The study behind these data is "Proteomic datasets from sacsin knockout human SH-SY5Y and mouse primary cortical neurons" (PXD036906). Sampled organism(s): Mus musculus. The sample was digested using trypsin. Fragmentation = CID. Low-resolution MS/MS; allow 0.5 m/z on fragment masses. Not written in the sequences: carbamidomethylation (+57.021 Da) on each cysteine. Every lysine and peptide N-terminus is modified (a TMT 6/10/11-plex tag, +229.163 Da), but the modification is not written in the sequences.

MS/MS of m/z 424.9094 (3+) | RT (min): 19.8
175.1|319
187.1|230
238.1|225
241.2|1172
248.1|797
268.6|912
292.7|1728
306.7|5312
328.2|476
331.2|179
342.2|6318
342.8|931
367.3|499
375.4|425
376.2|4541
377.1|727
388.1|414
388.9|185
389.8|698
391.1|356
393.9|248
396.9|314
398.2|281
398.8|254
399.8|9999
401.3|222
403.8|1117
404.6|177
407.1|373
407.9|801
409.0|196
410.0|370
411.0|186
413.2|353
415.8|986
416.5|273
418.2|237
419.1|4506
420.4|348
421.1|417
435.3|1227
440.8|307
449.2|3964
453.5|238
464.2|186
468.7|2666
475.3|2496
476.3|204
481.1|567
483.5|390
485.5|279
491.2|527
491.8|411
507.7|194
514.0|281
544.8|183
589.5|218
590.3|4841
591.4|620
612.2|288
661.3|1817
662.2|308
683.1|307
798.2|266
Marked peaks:
mz,ion
376.2,y_1 +K
475.3,y_2 +V
590.3,y_3 +D
661.3,y_4 +A
241.2,b_2++ +HN
612.2,b_3 +M
306.7,b_3++
342.2,b_4++ +A
798.2,b_5 +D
399.8,b_5++
449.2,b_6++ +V
419.1,precursor-H2O+++
377.1,y_1 isotope
476.3,y_2 isotope
591.4,y_3 isotope
662.2,y_4 isotope
Match: HNMADVK (confidence 99%)
Molecular formula: C49[13C]8H95N13[15N]2O15S | Precursor mass error: +0.1 ppm | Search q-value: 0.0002 | Source protein: WD repeat and FYVE domain-containing protein 3 (Wdfy3, Q6VNB8) | Order not fixed by the main ion series: H1-N2